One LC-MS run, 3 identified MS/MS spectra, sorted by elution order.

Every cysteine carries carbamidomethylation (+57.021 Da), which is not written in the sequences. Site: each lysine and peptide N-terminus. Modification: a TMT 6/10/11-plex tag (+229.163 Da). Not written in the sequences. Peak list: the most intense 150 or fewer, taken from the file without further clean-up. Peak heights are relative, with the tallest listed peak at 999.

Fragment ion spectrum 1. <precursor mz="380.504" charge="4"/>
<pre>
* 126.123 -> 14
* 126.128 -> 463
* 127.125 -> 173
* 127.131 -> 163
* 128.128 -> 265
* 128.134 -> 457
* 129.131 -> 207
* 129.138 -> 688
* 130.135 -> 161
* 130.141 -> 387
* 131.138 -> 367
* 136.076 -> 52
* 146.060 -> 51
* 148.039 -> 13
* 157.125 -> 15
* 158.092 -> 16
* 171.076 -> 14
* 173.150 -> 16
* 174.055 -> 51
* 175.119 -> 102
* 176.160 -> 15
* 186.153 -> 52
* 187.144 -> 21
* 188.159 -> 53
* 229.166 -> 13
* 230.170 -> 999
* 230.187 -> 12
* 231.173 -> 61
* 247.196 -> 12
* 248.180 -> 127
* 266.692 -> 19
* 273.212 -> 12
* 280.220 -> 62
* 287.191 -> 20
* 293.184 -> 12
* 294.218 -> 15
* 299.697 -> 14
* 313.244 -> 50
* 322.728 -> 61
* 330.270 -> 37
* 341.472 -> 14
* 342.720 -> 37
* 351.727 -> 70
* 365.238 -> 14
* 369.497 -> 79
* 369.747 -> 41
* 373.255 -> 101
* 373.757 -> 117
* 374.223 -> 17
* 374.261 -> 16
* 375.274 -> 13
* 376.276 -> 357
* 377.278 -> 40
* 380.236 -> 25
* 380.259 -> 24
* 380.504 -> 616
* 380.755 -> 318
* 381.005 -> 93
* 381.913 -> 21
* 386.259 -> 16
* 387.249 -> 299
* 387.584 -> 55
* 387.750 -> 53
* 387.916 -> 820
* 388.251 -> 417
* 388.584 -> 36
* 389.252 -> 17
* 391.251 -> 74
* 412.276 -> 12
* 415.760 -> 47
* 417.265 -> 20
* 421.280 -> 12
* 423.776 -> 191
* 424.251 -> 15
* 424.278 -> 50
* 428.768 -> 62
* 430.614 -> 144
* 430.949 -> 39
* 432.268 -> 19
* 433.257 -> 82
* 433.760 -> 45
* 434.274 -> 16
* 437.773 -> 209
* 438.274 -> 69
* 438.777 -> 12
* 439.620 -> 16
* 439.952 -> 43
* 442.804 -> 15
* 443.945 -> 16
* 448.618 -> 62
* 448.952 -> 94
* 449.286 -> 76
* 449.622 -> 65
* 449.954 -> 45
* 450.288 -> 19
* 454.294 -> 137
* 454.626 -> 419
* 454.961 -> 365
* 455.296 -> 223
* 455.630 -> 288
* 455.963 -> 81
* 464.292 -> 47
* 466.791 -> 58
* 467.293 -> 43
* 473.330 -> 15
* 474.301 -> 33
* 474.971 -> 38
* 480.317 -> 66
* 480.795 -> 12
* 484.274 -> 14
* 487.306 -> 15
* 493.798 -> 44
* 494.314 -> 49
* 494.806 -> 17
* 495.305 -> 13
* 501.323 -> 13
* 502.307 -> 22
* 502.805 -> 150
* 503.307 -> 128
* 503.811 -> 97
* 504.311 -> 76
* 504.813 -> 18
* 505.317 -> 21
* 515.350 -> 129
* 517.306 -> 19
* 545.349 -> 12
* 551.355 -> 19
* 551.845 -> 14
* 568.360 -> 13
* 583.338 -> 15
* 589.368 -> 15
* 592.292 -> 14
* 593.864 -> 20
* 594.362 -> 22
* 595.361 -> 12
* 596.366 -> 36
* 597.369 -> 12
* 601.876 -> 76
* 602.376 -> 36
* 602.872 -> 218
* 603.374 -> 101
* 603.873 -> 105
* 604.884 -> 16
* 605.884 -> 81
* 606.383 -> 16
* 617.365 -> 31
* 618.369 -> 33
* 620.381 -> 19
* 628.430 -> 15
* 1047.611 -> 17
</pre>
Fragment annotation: y1+ +K (376.276), y2++ +R (266.692), y4++ +TL (373.757), y6++ +GE (466.791), b1++ +K (294.218), b2++ +G (322.728), b3++ +E (387.249), b4++ +T (437.773), b5++ +L (494.314), y2-NH3+ (515.350), y3-NH3+ (628.430), b4-H2O++ (428.768), precursor++++ (380.504), cleaved tag (230.170), reporter (126.123), reporter (126.128), reporter (127.125), reporter (127.131), reporter (128.128), reporter (128.134), reporter (129.131), reporter (129.138), reporter (130.135), reporter (130.141), reporter (131.138), cleaved tag 13C (231.173), y4++ 13C (374.261), y1+ 13C (377.278), precursor++++ 13C (380.755), precursor++++ 13C2 (381.005), b3++ 13C (387.750), b4++ 13C (438.274), b4++ 13C2 (438.777), y6++ 13C (467.293)
What it could be: {"KGETLRK": "99%"}
Chemical formula: C59[13C]12H126N15[15N]3O17
Share of listed intensity explained: 49%
Bonds covered: 6 of 6
Protein's organism: Homo sapiens
Measured neutral mass: 1517.987 Da
Order not shown by the fragments: none

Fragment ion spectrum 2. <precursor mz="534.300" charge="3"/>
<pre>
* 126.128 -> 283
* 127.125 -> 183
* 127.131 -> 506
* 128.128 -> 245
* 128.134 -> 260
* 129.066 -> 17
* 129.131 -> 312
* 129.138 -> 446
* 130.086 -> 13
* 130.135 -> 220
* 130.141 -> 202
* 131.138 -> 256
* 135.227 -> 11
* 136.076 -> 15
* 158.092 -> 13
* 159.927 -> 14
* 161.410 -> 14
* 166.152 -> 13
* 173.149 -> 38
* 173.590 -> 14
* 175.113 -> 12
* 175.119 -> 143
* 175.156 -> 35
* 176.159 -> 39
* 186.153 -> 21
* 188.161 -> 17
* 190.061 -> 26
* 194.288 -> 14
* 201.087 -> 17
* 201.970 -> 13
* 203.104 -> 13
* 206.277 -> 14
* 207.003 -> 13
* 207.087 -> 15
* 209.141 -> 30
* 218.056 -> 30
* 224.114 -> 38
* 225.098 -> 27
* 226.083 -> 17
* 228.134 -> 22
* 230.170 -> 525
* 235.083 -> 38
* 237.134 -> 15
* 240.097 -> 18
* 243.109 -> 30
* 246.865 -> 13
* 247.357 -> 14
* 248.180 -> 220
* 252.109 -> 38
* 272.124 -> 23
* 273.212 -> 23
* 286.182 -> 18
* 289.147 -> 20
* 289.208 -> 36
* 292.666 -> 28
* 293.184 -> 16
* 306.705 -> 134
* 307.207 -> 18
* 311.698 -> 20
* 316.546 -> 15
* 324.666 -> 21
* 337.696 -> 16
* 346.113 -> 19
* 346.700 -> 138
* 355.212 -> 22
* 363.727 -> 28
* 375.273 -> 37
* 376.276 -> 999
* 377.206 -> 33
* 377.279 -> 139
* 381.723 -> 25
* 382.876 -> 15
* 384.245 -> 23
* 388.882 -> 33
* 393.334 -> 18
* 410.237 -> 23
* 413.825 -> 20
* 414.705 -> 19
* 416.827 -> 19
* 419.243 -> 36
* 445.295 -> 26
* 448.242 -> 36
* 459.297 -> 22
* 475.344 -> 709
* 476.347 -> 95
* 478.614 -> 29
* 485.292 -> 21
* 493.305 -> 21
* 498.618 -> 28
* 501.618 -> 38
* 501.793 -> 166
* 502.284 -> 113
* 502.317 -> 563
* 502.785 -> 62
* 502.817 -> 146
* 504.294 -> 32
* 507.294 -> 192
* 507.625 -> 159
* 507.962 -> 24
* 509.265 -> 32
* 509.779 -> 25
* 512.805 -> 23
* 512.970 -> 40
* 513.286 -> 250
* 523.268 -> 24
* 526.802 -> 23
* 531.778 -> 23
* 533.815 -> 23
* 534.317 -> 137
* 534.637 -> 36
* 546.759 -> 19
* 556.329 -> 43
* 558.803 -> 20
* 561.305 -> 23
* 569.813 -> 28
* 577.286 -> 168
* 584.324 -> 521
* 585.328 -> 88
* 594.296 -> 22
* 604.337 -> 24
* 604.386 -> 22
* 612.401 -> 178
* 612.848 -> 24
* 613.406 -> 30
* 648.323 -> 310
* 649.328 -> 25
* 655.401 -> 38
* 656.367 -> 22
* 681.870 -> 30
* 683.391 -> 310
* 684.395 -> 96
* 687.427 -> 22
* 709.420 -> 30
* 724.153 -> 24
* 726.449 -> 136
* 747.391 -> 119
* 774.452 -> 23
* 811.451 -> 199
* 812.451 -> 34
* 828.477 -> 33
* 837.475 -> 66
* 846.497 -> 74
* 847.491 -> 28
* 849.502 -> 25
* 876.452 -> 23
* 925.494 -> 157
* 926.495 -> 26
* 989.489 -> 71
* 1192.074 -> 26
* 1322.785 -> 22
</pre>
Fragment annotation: y1+ +K (376.276), y2+ +V (475.344), y3+ +H (612.401), y3++ (306.705), y4+ +N (726.449), y4++ (363.727), y7++ +AVQ (512.805), y9++ +AE (612.848), b1+ +M[+15.9949] (377.206), b2+ +A (448.242), b3+ +E (577.286), b4+ +A (648.323), b5+ +V (747.391), b7+ +QN (989.489), y4-NH3+ (709.420), y4-NH3++ (355.212), y5-NH3+ (837.475), y5-NH3++ (419.243), y7-NH3++ (504.294), y9-NH3++ (604.337), b2-CH4SO+ (384.245), b3-CH4SO+ (513.286), b4-CH4SO+ (584.324), b5-CH4SO+ (683.391), b6-CH4SO+ (811.451), b7-CH4SO+ (925.494), precursor-CH4SO+++ (512.970), int AEA (272.124), cleaved tag (230.170), reporter (126.128), reporter (127.125), reporter (127.131), reporter (128.128), reporter (128.134), reporter (129.131), reporter (129.138), reporter (130.135), reporter (130.141), reporter (131.138), y3++ 13C (307.207), y1+ 13C (377.279), y2+ 13C (476.347), b4-CH4SO+ 13C (585.328), y3+ 13C (613.406), b4+ 13C (649.328), b5-CH4SO+ 13C (684.395), b6-CH4SO+ 13C (812.451), b7-CH4SO+ 13C (926.495)
What it could be: {"M[+15.9949]AEAVQNHVK": "99%"}
Chemical formula: C63[13C]8H119N17[15N]2O20S
Share of listed intensity explained: 67%
Bonds covered: 9 of 9
Protein's organism: Homo sapiens
Measured neutral mass: 1599.878 Da
Order not shown by the fragments: none

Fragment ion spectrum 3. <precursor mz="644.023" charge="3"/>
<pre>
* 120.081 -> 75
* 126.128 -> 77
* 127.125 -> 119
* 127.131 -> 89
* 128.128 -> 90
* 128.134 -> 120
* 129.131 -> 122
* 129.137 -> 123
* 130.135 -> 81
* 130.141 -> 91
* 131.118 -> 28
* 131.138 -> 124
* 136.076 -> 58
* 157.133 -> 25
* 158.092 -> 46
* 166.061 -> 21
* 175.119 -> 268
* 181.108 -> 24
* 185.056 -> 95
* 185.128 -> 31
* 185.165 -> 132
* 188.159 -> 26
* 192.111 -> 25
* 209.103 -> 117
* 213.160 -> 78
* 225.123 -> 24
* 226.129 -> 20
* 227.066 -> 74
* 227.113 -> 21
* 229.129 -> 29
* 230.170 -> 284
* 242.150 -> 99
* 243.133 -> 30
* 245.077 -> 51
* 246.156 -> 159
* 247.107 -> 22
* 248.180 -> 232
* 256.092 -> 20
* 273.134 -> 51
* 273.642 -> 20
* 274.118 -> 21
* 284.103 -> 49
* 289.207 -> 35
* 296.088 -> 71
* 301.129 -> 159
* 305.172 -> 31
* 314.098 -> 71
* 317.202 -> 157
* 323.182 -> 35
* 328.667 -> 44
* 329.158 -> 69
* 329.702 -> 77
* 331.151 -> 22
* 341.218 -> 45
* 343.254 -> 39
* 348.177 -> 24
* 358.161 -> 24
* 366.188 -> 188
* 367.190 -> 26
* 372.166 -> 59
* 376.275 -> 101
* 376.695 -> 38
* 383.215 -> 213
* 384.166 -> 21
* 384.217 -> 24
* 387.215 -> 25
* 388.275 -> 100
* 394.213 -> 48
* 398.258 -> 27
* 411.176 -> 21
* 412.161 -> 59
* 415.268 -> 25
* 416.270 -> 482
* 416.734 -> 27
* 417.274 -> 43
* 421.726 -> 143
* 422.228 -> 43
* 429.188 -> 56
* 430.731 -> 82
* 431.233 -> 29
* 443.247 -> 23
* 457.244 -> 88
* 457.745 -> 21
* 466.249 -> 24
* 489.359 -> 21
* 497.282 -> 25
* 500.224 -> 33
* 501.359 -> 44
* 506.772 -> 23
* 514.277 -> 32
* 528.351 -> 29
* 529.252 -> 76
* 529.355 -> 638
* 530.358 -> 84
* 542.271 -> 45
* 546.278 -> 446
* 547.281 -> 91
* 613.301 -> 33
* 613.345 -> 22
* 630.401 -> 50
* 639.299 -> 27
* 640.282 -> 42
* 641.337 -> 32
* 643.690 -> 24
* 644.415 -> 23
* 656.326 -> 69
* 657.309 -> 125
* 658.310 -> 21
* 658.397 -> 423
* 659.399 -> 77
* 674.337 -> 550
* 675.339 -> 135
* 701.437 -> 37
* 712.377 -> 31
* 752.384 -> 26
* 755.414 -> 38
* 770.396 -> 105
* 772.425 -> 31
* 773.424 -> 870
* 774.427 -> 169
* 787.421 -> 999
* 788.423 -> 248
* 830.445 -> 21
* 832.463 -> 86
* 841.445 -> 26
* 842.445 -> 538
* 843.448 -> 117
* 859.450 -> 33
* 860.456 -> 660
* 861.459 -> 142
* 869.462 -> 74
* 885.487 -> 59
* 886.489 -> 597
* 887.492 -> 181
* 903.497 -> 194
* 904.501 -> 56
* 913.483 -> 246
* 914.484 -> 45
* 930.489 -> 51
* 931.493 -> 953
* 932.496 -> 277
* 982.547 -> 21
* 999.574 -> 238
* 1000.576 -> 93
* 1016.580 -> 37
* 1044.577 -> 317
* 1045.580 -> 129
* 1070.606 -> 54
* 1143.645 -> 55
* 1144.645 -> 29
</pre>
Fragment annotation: y1+ +R (175.119), y2+ +A (246.156), y3+ +H (383.215), y3++ (192.111), y4+ +Y (546.278), y4++ (273.642), y5+ +Q (674.337), y6+ +L (787.421), y6++ (394.213), y7+ +V (886.489), y8+ +L (999.574), y9+ +A (1070.606), b1+ +S (317.202), b2+ +V (416.270), b3+ +L (529.355), b4+ +E (658.397), b5+ +D (773.424), b6+ +S (860.456), b7+ +A (931.493), b8+ +L (1044.577), b9+ +V (1143.645), y1-NH3+ (158.092), y2-NH3+ (229.129), y3-NH3+ (366.188), y4-NH3+ (529.252), y5-NH3+ (657.309), y5-NH3++ (329.158), y6-NH3+ (770.396), y7-NH3+ (869.462), y8-NH3+ (982.547), b2-H2O+ (398.258), b5-H2O+ (755.414), b6-H2O+ (842.445), b7-H2O+ (913.483), a1+ (289.207), a2+ (388.275), a3+ (501.359), a4+ (630.401), a6+ (832.463), a7+ (903.497), a8+ (1016.580), int AL-CO (157.133), int HA-CO (181.108), int AL (185.128), int VL-CO (185.165), int HA (209.103), int VL (213.160), int LE-H2O (225.123), int ED-H2O (227.066), int LQ (242.150), int LE (243.133), int ED (245.077), int YH-CO (273.134), int YH (301.129), int VLQ (341.218), int LED (358.161), int YHA (372.166), int QYH (429.188), int QYHA (500.224), int LQYH (542.271), immonium Y (136.076), cleaved tag (230.170), reporter (126.128), reporter (127.125), reporter (127.131), reporter (128.128), reporter (128.134), reporter (129.131), reporter (129.137), reporter (130.135), reporter (130.141), reporter (131.138), y3-NH3+ 13C (367.190), y3+ 13C (384.217), b2+ 13C (417.274), b3+ 13C (530.358), y4+ 13C (547.281), y5-NH3+ 13C (658.310), b4+ 13C (659.399), y5+ 13C (675.339), b5+ 13C (774.427), y6+ 13C (788.423), b6-H2O+ 13C (843.448), b6+ 13C (861.459), y7+ 13C (887.492), a7+ 13C (904.501), b7-H2O+ 13C (914.484), b7+ 13C (932.496), y8+ 13C (1000.576), b8+ 13C (1045.580), b9+ 13C (1144.645)
What it could be: {"SVLEDSALVLQYHAR": "99%"}
Chemical formula: C83[13C]4H141N22[15N]O26
Share of listed intensity explained: 85%
Bonds covered: 14 of 14
Protein's organism: Homo sapiens
Measured neutral mass: 1929.047 Da
Order not shown by the fragments: none

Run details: The sample under study is from Homo sapiens. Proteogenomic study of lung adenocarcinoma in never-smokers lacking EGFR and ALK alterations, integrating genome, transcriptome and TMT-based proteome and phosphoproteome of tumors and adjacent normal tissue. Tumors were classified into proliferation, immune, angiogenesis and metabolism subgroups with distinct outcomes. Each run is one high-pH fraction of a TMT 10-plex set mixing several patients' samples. Sample details: material: lung tissue; clinical group: never-smoker lung adenocarcinoma without EGFR or ALK alteration; extract: tryptic peptides, high-pH reversed-phase fraction, global proteome; fraction: 20. Proteins were proteolysed with trypsin. The mass spectrometer used was Q Exactive, with HCD as the fragmentation method.